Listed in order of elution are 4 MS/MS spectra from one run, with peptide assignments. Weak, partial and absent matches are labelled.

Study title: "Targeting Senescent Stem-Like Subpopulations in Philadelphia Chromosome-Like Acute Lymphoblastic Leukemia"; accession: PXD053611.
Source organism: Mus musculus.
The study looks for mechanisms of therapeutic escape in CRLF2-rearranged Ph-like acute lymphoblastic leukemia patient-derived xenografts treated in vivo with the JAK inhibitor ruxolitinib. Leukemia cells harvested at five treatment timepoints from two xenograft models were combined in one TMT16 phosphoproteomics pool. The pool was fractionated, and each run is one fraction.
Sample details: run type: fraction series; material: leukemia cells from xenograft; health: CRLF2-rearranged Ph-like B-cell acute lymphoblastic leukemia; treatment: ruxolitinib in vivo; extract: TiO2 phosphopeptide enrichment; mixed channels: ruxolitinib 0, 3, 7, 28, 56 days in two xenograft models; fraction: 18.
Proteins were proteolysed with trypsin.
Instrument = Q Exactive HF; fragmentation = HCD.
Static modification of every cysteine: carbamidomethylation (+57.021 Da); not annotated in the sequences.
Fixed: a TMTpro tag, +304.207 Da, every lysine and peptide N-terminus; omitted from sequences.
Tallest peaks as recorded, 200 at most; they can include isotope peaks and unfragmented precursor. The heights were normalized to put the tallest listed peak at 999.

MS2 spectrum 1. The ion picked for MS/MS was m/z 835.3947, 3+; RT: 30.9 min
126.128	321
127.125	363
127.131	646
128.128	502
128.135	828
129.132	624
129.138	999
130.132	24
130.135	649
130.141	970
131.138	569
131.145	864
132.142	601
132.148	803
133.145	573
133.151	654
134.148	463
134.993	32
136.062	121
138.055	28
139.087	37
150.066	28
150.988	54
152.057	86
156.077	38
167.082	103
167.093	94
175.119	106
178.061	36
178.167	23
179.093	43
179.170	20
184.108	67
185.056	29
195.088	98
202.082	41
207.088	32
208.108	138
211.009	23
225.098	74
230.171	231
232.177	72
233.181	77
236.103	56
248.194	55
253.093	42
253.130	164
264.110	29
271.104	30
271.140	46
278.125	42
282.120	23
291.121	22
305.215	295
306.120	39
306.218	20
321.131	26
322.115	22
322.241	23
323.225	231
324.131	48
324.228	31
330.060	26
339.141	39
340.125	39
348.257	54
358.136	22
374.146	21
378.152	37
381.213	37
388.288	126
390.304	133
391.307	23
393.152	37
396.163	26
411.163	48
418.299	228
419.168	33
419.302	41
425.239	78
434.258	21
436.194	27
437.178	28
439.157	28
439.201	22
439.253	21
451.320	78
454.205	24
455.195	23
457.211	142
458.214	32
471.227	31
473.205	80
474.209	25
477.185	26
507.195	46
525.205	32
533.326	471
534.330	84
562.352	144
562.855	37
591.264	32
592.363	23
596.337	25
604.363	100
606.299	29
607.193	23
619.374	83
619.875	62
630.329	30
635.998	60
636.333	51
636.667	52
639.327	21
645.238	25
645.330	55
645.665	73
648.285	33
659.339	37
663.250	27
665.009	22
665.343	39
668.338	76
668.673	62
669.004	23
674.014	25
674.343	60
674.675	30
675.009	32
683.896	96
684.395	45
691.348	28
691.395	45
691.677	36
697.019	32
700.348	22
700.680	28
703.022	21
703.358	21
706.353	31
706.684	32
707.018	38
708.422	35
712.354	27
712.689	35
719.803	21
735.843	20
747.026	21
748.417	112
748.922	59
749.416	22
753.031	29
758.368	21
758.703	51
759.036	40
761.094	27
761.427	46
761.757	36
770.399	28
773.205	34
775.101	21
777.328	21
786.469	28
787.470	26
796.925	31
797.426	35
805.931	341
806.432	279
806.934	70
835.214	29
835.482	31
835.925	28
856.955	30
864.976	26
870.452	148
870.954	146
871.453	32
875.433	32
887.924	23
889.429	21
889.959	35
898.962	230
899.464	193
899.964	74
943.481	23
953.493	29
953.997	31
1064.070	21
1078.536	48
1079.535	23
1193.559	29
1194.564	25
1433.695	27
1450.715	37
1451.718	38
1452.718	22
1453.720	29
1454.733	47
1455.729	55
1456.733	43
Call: IDASKNEEDEGHSNSS[+79.9663]P
Posterior probability: 0.60
Other contenders: IDASKNEEDEGHSNS[+79.9663]SP (prob. 0.25); IDASKNEEDEGHS[+79.9663]NSSP (prob. 0.05)
Protein's organism: Mus musculus
Matched peaks for the leading candidate:
- 418.299: b1+
- 533.326: b2+
- 604.363: b3+
- 691.395: b4+
- 562.352: b5++
- 619.374: b6++
- 683.896: b7++
- 748.417: b8++
- 805.931: b9++
- 870.452: b10++
- 898.962: b11++
- 796.925: b9-H2O++
- 889.959: b11-H2O++
- 390.304: a1+
- 264.110: int GHS-H2O
- 282.120: int GHS
- 306.120: int EGH-H2O
- 321.131: int HSN-H2O
- 324.131: int EGH
- 339.141: int HSN
- 396.163: int GHSN
- 411.163: int EGHS
- 439.157: int DEGH
- 305.215: whole tag
- 126.128: reporter
- 127.125: reporter
- 127.131: reporter
- 128.128: reporter
- 128.135: reporter
- 129.132: reporter
- 129.138: reporter
- 130.132: reporter
- 130.135: reporter
- 130.141: reporter
- 131.138: reporter
- 131.145: reporter
- 132.142: reporter
- 132.148: reporter
- 133.145: reporter
- 133.151: reporter
- 134.148: reporter
- 306.218: whole tag 13C
- 391.307: a1+ 13C
- 419.302: b1+ 13C
- 534.330: b2+ 13C
- 562.855: b5++ 13C
- 619.875: b6++ 13C
- 684.395: b7++ 13C
- 748.922: b8++ 13C
- 749.416: b8++ 13C2
- 797.426: b9-H2O++ 13C
- 806.432: b9++ 13C
- 806.934: b9++ 13C2
- 870.954: b10++ 13C
- 871.453: b10++ 13C2
- 899.464: b11++ 13C
- 899.964: b11++ 13C2

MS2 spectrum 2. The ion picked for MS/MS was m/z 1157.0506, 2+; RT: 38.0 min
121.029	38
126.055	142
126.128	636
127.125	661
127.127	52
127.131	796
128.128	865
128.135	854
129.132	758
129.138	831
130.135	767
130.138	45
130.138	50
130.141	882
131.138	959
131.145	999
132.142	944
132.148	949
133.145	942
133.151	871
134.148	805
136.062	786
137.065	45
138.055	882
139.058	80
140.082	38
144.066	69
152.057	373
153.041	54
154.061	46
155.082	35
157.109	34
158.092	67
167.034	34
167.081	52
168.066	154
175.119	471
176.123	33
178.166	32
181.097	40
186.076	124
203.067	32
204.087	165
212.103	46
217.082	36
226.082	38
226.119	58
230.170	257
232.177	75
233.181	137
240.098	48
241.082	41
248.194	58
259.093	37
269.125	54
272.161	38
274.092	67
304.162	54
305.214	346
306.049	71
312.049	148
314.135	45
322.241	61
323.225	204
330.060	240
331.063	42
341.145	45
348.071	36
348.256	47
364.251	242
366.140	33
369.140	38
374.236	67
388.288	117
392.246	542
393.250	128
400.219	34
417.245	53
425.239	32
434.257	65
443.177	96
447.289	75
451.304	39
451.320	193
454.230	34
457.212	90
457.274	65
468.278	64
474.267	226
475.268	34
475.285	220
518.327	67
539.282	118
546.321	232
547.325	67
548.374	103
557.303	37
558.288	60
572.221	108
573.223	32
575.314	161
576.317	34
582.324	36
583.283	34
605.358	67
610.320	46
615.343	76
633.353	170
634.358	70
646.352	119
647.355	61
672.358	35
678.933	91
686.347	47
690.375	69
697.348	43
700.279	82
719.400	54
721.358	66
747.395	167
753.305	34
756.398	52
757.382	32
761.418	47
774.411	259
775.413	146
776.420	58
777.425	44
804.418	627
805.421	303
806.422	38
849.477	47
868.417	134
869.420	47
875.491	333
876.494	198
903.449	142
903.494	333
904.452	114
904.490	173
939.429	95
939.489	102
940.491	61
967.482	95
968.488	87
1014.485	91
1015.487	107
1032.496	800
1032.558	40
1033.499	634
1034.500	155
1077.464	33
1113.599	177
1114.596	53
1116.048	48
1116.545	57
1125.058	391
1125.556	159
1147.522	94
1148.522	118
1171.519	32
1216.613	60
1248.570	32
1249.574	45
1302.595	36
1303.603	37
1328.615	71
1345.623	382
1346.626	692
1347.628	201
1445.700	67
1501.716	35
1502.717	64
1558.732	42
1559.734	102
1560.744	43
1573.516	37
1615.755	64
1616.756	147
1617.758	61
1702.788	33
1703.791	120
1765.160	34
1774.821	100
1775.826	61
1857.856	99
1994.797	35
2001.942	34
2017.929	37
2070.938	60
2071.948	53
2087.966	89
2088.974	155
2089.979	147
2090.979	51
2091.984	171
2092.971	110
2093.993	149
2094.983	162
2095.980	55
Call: SM[+15.9949]ASGGGVPTDEEQATGLER as its M+1 isotope
Posterior probability: 0.45
Matched peaks:
- 175.119: y1+
- 304.162: y2+
- 417.245: y3+
- 474.267: y4+
- 575.314: y5+
- 646.352: y6+
- 774.411: y7+
- 903.449: y8+
- 1032.496: y9+
- 1147.522: y10+
- 1248.570: y11+
- 1345.623: y12+
- 1501.716: y14+
- 1558.732: y15+
- 1615.755: y16+
- 1702.788: y17+
- 392.246: b1+
- 539.282: b2+
- 610.320: b3+
- 697.348: b4+
- 868.417: b7+
- 967.482: b8+
- 157.109: y1-H2O+
- 158.092: y1-NH3+
- 400.219: y3-NH3+
- 557.303: y5-H2O+
- 558.288: y5-NH3+
- 756.398: y7-H2O+
- 757.382: y7-NH3+
- 1014.485: y9-H2O+
- 475.285: b2-CH4SO+
- 546.321: b3-CH4SO+
- 633.353: b4-CH4SO+
- 690.375: b5-CH4SO+
- 747.395: b6-CH4SO+
- 804.418: b7-CH4SO+
- 1216.613: b11-CH4SO+
- 364.251: a1+
- 582.324: a3+
- 939.489: a8+
- 272.161: int TGL
- 314.135: int PTD
- 443.177: int PTDE
- 572.221: int PTDEE
- 700.279: int PTDEEQ
- 305.214: whole tag
- 126.128: reporter
- 127.125: reporter
- 127.127: reporter
- 127.131: reporter
- 128.128: reporter
- 128.135: reporter
- 129.132: reporter
- 129.138: reporter
- 130.135: reporter
- 130.138: reporter
- 130.138: reporter
- 130.141: reporter
- 131.138: reporter
- 131.145: reporter
- 132.142: reporter
- 132.148: reporter
- 133.145: reporter
- 133.151: reporter
- 134.148: reporter
- 176.123: y1+ 13C
- 393.250: b1+ 13C
- 475.268: y4+ 13C
- 547.325: b3-CH4SO+ 13C
- 573.223: int PTDEE 13C
- 576.317: y5+ 13C
- 634.358: b4-CH4SO+ 13C
- 647.355: y6+ 13C
- 775.413: y7+ 13C
- 776.420: y7+ 13C2
- 777.425: y7+ 13C3
- 805.421: b7-CH4SO+ 13C
- 806.422: b7-CH4SO+ 13C2
- 869.420: b7+ 13C
- 904.452: y8+ 13C
- 940.491: a8+ 13C
- 968.488: b8+ 13C
- 1015.487: y9-H2O+ 13C
- 1033.499: y9+ 13C
- 1034.500: y9+ 13C2
- 1148.522: y10+ 13C
- 1249.574: y11+ 13C
- 1346.626: y12+ 13C
- 1347.628: y12+ 13C2
- 1502.717: y14+ 13C
- 1559.734: y15+ 13C
- 1560.744: y15+ 13C2
- 1616.756: y16+ 13C
- 1617.758: y16+ 13C2
- 1703.791: y17+ 13C

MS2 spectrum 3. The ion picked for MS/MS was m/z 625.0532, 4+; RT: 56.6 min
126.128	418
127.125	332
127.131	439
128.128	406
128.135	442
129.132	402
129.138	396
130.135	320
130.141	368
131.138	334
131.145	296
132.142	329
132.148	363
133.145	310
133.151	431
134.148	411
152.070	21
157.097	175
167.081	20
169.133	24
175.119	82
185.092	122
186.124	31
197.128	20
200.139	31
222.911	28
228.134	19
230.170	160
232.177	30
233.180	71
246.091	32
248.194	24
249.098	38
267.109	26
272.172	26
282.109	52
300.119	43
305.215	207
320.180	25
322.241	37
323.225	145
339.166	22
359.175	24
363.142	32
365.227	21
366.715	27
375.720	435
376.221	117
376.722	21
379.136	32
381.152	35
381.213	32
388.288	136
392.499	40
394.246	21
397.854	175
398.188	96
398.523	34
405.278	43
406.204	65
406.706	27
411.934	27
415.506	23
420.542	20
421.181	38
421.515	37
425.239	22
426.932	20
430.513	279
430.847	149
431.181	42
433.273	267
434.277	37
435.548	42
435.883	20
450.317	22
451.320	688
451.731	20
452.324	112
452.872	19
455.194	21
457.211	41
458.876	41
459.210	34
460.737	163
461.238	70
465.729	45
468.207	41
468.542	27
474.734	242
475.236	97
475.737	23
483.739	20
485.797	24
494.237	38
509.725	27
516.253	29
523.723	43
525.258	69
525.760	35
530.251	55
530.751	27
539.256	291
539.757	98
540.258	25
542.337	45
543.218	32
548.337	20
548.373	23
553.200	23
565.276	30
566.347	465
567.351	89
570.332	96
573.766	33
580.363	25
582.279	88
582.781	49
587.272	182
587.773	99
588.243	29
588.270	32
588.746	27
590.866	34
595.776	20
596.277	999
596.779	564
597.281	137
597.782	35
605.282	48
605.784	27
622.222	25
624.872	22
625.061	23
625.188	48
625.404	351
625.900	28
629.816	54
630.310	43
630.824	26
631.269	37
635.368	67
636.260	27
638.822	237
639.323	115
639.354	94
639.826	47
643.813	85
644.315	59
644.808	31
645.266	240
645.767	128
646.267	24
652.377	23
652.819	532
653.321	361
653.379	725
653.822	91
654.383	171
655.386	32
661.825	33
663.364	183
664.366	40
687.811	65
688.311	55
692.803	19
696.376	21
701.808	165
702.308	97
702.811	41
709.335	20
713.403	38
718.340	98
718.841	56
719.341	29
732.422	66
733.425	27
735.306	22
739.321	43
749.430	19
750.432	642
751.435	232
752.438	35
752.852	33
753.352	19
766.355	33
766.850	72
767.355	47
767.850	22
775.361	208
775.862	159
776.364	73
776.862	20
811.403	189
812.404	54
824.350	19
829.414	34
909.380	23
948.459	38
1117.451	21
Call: QHS[+79.9663]GDHENLMNVPSDK as its M+1 isotope
Posterior probability: 0.99
Calculated monoisotopic mass: 2495.1761 Da | Bond coverage: 12 of 15 | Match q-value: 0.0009 | Protein's organism: Mus musculus
Matched peaks:
- 451.320: y1+
- 566.347: y2+
- 653.379: y3+
- 750.432: y4+
- 375.720: y4++
- 433.273: b1+
- 570.332: b2+
- 909.380: b5+
- 455.194: b5++
- 523.723: b6++
- 588.243: b7++
- 392.499: b7+++
- 645.266: b8++
- 430.513: b8+++
- 701.808: b9++
- 468.207: b9+++
- 824.350: b11++
- 548.337: y2-H2O+
- 635.368: y3-H2O+
- 732.422: y4-H2O+
- 366.715: y4-H2O++
- 639.354: b3-H3PO4+
- 320.180: b3-H3PO4++
- 696.376: b4-H3PO4+
- 811.403: b5-H3PO4+
- 406.204: b5-H3PO4++
- 948.459: b6-H3PO4+
- 474.734: b6-H3PO4++
- 539.256: b7-H3PO4++
- 596.277: b8-H3PO4++
- 636.260: b8-H2O++
- 652.819: b9-H3PO4++
- 692.803: b9-H2O++
- 718.340: b10-H3PO4++
- 775.361: b11-H3PO4++
- 405.278: a1+
- 542.337: a2+
- 709.335: a3+
- 157.097: int PS-CO
- 167.081: int PS-H2O
- 169.133: int VP-CO
- 185.092: int PS
- 197.128: int VP
- 200.139: int NL-CO
- 228.134: int NL
- 246.091: int MN
- 249.098: int HE-H2O
- 267.109: int HE
- 282.109: int PSD-H2O
- 300.119: int PSD
- 359.175: int NLM
- 363.142: int HEN-H2O
- 381.152: int HEN
- 494.237: int HENL
- 305.215: whole tag
- 126.128: reporter
- 127.125: reporter
- 127.131: reporter
- 128.128: reporter
- 128.135: reporter
- 129.132: reporter
- 129.138: reporter
- 130.135: reporter
- 130.141: reporter
- 131.138: reporter
- 131.145: reporter
- 132.142: reporter
- 132.148: reporter
- 133.145: reporter
- 133.151: reporter
- 134.148: reporter
- 376.221: y4++ 13C
- 376.722: y4++ 13C2
- 406.706: b5-H3PO4++ 13C
- 430.847: b8+++ 13C
- 431.181: b8+++ 13C2
- 434.277: b1+ 13C
- 452.324: y1+ 13C
- 468.542: b9+++ 13C
- 475.236: b6-H3PO4++ 13C
- 475.737: b6-H3PO4++ 13C2
- 539.757: b7-H3PO4++ 13C
- 540.258: b7-H3PO4++ 13C2
- 567.351: y2+ 13C
- 588.746: b7++ 13C
- 596.779: b8-H3PO4++ 13C
- 597.281: b8-H3PO4++ 13C2
- 597.782: b8-H3PO4++ 13C3
- 645.767: b8++ 13C
- 646.267: b8++ 13C2
- 653.321: b9-H3PO4++ 13C
- 653.822: b9-H3PO4++ 13C2
- 654.383: y3+ 13C
- 655.386: y3+ 13C2
- 702.308: b9++ 13C
- 702.811: b9++ 13C2
- 718.841: b10-H3PO4++ 13C
- 719.341: b10-H3PO4++ 13C2
- 733.425: y4-H2O+ 13C
- 751.435: y4+ 13C
- 752.438: y4+ 13C2
- 775.862: b11-H3PO4++ 13C
- 776.364: b11-H3PO4++ 13C2
- 776.862: b11-H3PO4++ 13C3
- 812.404: b5-H3PO4+ 13C

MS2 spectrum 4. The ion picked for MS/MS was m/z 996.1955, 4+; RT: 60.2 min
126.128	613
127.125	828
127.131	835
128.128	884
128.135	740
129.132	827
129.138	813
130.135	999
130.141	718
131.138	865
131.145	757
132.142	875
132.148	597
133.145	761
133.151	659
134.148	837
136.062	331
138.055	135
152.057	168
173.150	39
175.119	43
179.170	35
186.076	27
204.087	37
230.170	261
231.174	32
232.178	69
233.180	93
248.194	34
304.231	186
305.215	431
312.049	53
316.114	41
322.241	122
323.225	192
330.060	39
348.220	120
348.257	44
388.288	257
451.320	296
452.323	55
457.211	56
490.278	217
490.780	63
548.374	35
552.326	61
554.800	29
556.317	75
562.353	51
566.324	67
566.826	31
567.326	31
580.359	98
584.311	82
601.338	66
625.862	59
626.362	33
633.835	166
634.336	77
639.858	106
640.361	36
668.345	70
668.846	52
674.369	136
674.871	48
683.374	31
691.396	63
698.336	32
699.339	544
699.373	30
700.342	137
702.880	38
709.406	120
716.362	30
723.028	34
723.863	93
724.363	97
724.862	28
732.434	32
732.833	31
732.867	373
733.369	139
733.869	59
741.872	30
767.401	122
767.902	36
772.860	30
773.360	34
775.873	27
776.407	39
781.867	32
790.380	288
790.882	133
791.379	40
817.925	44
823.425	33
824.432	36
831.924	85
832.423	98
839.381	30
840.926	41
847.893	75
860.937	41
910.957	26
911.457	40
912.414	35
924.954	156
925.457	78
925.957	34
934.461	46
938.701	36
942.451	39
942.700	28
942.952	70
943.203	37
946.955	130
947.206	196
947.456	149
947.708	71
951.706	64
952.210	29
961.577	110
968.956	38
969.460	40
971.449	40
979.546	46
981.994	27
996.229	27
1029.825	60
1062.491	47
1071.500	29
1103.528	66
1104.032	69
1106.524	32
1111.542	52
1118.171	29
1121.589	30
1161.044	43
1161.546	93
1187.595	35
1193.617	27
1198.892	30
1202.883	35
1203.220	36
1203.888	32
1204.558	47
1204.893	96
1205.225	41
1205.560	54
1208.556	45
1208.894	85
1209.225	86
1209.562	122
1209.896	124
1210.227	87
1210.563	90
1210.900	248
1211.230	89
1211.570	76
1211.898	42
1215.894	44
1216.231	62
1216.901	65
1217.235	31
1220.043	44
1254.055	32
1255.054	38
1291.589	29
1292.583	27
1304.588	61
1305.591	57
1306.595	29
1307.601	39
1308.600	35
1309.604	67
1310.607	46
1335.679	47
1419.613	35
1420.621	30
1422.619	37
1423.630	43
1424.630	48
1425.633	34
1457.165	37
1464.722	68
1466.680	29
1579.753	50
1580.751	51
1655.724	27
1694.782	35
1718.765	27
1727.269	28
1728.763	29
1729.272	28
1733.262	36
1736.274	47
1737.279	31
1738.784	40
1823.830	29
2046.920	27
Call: AYCVYRREMDPEIDT[+79.9663]MCPGQEAGSAEEK as its M+1 isotope
Posterior probability: 0.30
Matched peaks:
- 451.320: y1+
- 580.359: y2+
- 709.406: y3+
- 699.339: b3+
- 562.353: y2-H2O+
- 691.396: y3-H2O+
- 1423.630: y22-H2O++
- 348.257: a1+
- 971.449: precursor-H3PO4++++
- 305.215: whole tag
- 126.128: reporter
- 127.125: reporter
- 127.131: reporter
- 128.128: reporter
- 128.135: reporter
- 129.132: reporter
- 129.138: reporter
- 130.135: reporter
- 130.141: reporter
- 131.138: reporter
- 131.145: reporter
- 132.142: reporter
- 132.148: reporter
- 133.145: reporter
- 133.151: reporter
- 134.148: reporter
- 452.323: y1+ 13C
- 700.342: b3+ 13C